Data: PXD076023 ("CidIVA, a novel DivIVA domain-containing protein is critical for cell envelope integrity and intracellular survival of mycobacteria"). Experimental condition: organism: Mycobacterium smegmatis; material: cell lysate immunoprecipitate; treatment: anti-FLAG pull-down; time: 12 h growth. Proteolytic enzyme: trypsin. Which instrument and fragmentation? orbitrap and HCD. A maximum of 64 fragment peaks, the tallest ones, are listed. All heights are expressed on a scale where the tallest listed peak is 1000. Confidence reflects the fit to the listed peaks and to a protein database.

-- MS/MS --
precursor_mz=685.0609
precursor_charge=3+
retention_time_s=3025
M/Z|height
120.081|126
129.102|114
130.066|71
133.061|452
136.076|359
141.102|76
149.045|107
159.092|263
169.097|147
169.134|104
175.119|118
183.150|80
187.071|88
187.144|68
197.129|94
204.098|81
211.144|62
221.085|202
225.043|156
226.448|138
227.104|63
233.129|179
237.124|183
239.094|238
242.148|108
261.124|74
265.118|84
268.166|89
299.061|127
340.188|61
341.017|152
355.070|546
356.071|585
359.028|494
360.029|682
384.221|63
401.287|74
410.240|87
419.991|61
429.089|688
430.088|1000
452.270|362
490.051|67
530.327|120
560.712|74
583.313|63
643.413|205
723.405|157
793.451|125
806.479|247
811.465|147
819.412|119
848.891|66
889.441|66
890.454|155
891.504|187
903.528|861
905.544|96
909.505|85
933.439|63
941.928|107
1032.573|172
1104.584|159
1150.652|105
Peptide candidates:
  AGLSVKPGTPLEPYLEILR 99%
Modifications: none | Chemical formula: C95H157N23O27 | Calculated monoisotopic mass: 2052.1619 Da | Error: -0.5 ppm | Intensity explained: 28% | Cleavages seen: 9 of 18 | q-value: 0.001
Labelled peaks:
y7 903.528
y7²⁺ 452.270
imm(Y) 136.076
y6 806.479
y5 643.413
b10-NH3 891.504
y8 1032.573
b9 811.465
b9-H2O 793.451
y4 530.327
y1 175.119
b3 242.148
b12 1150.652
b5-H2O 410.240
y3 401.287
internal KPGT 384.221
internal PLE 340.188